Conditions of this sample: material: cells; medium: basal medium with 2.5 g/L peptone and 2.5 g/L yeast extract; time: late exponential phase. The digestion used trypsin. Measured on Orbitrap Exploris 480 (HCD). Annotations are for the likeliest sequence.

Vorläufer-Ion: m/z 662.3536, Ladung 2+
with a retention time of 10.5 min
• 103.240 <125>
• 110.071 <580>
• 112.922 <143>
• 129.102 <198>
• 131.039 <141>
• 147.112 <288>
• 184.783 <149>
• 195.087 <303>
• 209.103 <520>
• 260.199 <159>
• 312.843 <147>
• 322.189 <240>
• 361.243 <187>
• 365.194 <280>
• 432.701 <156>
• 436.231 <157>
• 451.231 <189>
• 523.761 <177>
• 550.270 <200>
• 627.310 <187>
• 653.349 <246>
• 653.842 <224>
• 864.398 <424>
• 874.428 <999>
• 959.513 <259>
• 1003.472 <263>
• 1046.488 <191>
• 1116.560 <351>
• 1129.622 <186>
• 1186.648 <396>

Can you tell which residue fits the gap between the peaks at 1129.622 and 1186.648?
Observed 57.026, residue mass 57.021, matched to glycine (G).

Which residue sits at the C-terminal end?
That is lysine (K).

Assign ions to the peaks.
  110.071 H immonium
  864.398 b9
  1186.648 y12
  195.087 b2
  147.112 y1
  365.194 b4
  959.513 y9
  653.349 parent-18^2
  322.189 y6-17^2
  653.842 parent-17^2
  550.270 b6
  129.102 y1-18
  1046.488 b11-18
  361.243 y3
  1129.622 y11
  523.761 b11-18^2
  260.199 y2
  436.231 b5
  432.701 b9^2

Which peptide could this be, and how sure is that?
HGGIANNAEVTIK [almost certain, 99%]